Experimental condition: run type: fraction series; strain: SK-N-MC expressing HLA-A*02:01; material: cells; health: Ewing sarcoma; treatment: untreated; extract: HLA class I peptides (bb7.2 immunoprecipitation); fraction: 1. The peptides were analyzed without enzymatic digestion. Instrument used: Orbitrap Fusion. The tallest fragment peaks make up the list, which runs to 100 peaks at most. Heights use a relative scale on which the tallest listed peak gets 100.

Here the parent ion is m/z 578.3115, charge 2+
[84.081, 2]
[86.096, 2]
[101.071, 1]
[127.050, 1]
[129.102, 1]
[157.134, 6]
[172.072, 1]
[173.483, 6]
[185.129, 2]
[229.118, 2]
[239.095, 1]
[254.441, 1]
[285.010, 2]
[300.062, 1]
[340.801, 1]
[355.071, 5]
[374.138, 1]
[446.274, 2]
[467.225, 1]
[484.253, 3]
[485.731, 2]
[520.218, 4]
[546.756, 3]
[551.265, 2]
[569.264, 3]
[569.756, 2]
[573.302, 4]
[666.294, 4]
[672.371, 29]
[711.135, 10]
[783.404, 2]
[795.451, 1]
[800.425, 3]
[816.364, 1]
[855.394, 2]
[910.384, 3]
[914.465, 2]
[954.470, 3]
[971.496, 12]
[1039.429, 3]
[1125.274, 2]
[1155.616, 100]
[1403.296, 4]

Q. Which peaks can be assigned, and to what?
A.
446.274 → y4
672.371 → y6
800.425 → y7
914.465 → y8
971.496 → y9
185.129 → b2
484.253 → b5
783.404 → y7-17
954.470 → y9-17
467.225 → b5-17
157.134 → a2
1155.616 → p
86.096 → immonium L/I
101.071 → immonium Q

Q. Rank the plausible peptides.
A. ALGNQPEATRV - 0.99

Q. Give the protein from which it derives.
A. E3 ubiquitin-protein ligase MIB2 (MIB2, Q96AX9), residues 506 to 516.

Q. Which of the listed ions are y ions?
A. y4, y6, y7, y8 and y9.

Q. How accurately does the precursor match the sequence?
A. From the calculated m/z, 578.3095, an error of +3.5 ppm follows.